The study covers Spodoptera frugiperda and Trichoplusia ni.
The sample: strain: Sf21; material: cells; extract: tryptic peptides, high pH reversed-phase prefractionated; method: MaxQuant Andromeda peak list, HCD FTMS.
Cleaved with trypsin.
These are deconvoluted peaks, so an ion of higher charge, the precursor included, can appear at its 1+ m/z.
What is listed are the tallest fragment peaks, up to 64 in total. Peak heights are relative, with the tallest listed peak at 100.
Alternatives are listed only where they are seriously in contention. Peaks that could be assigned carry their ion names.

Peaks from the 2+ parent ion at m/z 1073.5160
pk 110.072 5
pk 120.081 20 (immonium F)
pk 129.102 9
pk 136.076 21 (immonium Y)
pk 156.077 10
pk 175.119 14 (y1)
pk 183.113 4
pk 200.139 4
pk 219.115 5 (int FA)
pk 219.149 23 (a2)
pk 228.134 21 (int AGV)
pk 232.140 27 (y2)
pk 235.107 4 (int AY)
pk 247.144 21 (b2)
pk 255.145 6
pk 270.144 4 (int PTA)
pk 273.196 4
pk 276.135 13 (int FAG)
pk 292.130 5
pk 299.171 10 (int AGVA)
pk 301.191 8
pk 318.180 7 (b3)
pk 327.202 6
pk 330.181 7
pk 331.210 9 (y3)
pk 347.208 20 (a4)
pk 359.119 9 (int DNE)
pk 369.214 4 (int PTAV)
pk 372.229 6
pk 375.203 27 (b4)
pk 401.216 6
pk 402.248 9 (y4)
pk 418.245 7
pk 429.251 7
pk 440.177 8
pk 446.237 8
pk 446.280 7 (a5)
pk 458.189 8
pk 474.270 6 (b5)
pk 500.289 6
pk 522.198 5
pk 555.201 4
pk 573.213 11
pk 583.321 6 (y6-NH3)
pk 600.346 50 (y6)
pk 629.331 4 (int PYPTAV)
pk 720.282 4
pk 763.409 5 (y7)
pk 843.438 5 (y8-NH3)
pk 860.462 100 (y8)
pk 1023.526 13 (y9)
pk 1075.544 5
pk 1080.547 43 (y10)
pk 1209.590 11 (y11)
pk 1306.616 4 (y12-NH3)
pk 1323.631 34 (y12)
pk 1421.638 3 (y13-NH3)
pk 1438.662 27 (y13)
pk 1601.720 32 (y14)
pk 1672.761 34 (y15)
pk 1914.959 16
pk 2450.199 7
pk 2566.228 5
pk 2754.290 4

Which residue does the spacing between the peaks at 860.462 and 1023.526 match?
The peaks are 163.064 apart, matching tyrosine (Y) with residue mass 163.063.

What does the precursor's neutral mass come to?
2145.017 Da, where the mass equals 2 times (m/z − 1.00728).

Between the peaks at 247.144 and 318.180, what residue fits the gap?
gap=71.036; residue=alanine (A); residue mass=71.037

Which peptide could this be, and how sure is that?
- VFAGVAYDNEGYPYPTAVGR (confidence 0.99)

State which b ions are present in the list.
b2, b3, b4 and b5.

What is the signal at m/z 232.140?
Ion y2 is the peak at m/z 232.140: the last 2 residues (GR), charge 1+.

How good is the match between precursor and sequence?
The m/z should be 1073.5156 in theory, so the error is +0.3 ppm.

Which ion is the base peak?
The peak at m/z 860.462 is y8: the last 8 residues (PYPTAVGR), charge 1+.